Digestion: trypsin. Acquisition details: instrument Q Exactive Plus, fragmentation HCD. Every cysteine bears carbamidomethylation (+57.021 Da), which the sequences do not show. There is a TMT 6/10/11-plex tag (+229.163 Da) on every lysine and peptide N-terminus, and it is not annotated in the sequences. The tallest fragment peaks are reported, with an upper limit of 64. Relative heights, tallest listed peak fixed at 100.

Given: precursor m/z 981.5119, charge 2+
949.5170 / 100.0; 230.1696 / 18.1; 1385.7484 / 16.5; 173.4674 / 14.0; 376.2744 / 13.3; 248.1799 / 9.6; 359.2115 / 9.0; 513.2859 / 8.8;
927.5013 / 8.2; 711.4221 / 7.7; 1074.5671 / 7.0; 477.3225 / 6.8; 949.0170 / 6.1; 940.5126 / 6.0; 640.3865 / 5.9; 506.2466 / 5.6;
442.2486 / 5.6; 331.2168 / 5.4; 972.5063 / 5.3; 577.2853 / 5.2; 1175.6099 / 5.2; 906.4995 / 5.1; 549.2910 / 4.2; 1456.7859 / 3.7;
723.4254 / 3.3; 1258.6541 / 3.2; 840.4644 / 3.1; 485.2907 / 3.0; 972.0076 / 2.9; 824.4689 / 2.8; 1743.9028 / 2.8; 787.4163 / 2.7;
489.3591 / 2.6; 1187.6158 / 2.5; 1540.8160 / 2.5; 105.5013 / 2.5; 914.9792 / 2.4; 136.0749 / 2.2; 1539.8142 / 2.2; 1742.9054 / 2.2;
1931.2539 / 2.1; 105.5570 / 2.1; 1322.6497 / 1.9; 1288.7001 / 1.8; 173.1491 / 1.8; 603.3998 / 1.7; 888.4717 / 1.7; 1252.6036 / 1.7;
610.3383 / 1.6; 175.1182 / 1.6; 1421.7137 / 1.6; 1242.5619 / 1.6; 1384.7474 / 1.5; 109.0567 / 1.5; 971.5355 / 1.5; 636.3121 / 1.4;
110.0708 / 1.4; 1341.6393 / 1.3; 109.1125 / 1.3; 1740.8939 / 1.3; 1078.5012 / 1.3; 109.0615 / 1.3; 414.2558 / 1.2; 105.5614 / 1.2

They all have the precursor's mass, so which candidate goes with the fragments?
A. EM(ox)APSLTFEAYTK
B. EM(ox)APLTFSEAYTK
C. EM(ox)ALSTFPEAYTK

B

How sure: 0.99
Labelled peaks:
136.0749: Imm-Y
230.1696: whole tag
331.2168: a1
359.2115: b1
376.2744: y1
442.2486: b2-CH4SO
477.3225: y2
506.2466: b2
513.2859: b3-CH4SO
549.2910: a3
577.2853: b3
610.3383: b4-CH4SO
640.3865: y3
711.4221: y4
723.4254: b5-CH4SO
787.4163: b5
824.4689: b6-CH4SO
840.4644: y5
888.4717: b6
927.5013: y6
949.5170: prec-CH4SO 2+
971.5355: b7-CH4SO
972.5063: prec-H2O 2+
1074.5671: y7
1175.6099: y8
1187.6158: b9-CH4SO
1258.6541: b10-CH4SO
1288.7001: y9
1322.6497: b10
1385.7484: y10
1421.7137: b11-CH4SO
1456.7859: y11
1539.8142: y12-CH4SO
1540.8160: y12-CH4SO 13C